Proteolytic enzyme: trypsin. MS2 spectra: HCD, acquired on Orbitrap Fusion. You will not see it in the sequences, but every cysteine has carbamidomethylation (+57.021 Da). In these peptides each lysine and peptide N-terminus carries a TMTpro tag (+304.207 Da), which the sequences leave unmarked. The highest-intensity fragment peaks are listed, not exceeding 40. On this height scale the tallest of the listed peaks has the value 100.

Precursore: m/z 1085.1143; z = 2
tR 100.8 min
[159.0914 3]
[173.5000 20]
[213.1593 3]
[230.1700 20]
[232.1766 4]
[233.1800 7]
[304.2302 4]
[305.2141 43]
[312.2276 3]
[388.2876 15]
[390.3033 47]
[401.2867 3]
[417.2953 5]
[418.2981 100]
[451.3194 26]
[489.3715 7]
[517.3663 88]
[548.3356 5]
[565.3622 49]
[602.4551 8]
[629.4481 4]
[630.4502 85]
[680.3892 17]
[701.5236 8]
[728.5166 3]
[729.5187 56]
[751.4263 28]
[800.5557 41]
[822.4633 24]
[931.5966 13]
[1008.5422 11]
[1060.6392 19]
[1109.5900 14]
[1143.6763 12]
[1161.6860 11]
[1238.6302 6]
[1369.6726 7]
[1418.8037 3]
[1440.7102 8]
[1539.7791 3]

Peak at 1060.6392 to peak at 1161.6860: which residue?
Taking the difference yields 101.0468, in agreement with threonine (T), residue mass 101.0477.

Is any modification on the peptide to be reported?
No modifications to list.

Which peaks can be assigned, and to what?
imm. W = 159.09; internal-VL = 213.16; cleaved tag = 305.21; internal-VLV = 312.23; a1 = 390.30; b1 = 418.30; y1 = 451.32; a2 = 489.37; b2 = 517.37; y2-NH3 = 548.34; y2 = 565.36; a3 = 602.46; b3 = 630.45; y3 = 680.39; a4 = 701.52; b4 = 729.52; y4 = 751.43; b5 = 800.56; y5 = 822.46; b6 = 931.60; y6 = 1008.54; b7 = 1060.64; y7 = 1109.59; b8-H2O = 1143.68; b8 = 1161.69; y8 = 1238.63; y9 = 1369.67; b10 = 1418.80; y10 = 1440.71; y11 = 1539.78

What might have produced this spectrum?
1) IVLVAMETWAADNK (near certain, 99%)

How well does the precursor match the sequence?
The calculated m/z equals 1085.1153; accordingly, the error equals -0.9 ppm.